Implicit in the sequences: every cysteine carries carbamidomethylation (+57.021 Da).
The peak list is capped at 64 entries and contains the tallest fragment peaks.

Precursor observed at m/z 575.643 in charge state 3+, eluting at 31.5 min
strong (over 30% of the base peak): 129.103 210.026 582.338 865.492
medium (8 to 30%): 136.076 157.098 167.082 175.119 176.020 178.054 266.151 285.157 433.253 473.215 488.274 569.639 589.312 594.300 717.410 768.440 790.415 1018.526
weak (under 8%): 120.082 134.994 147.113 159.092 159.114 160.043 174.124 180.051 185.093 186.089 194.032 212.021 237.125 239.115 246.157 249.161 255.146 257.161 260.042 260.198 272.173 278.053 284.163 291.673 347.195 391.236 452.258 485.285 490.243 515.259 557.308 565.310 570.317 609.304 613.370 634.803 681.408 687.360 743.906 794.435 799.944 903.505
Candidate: HTLNQIDSVKVW[+31.9898]PR [fairly confident]
Modifications: dioxidation on W12; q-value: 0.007; From protein: Alpha-2-HS-glycoprotein (AHSG, P12763); Position in protein: 58-71; Observed mass: 1723.907 Da
Ions assigned: Imm-W (159.09), y1 (175.12), b2 (239.12), y2-NH3 (255.15), y2 (272.17), y7^2 (452.26), y3-NH3 (473.22), y3 (490.24), y9-H2O^2 (557.31), prec-H2O^3 (569.64), y4 (589.31), b5 (594.30), y11^2 (687.36), y5 (717.41), y12^2 (743.91), y13^2 (794.44), y7 (903.51), y8 (1018.53)

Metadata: Taxonomy: Homo sapiens. The sample: material: conditioned medium; extract: GFP-trap immunoprecipitation after DTBP cross-linking. The protease used was trypsin. Peptides were fragmented with HCD and the spectra were recorded on Q Exactive HF.